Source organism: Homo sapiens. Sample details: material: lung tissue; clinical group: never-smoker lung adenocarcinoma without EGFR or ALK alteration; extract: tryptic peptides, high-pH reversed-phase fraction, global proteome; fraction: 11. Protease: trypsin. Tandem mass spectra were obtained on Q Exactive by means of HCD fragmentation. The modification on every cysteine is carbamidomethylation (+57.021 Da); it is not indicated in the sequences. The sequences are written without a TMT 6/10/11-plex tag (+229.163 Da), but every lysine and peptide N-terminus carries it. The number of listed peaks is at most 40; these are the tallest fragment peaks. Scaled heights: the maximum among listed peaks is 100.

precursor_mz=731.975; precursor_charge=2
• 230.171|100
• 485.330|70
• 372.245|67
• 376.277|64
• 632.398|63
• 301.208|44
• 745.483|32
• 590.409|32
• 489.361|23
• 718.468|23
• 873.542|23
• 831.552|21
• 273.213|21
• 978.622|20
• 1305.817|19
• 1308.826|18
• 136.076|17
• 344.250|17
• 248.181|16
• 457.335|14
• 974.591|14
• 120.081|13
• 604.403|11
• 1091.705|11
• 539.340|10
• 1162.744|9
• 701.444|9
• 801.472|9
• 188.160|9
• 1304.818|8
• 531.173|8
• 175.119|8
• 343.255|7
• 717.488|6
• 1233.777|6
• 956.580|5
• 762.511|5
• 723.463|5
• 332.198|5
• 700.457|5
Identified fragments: 376.277 = y1+ +K; 489.361 = y2+ +L; 590.409 = y3+ +T; 718.468 = y4+ +Q; 831.552 = y5+ +L; 978.622 = y6+ +F; 1091.705 = y7+ +L; 1162.744 = y8+ +A; 301.208 = b1+ +A; 372.245 = b2+ +A; 485.330 = b3+ +L; 632.398 = b4+ +F; 745.483 = b5+ +L; 873.542 = b6+ +Q; 974.591 = b7+ +T; 700.457 = y4-H2O+; 701.444 = y4-NH3+; 956.580 = b7-H2O+; 273.213 = a1+; 344.250 = a2+; 457.335 = a3+; 604.403 = a4+; 717.488 = a5+; 723.463 = p-NH3++; 332.198 = int. ALF; 120.081 = Imm-F; 230.171 = intact tag
Possible peptides:
- AALFLQTLK	99%
Theoretical neutral mass: 1461.9325 Da | Organism: Homo sapiens | Measured neutral mass: 1461.935 Da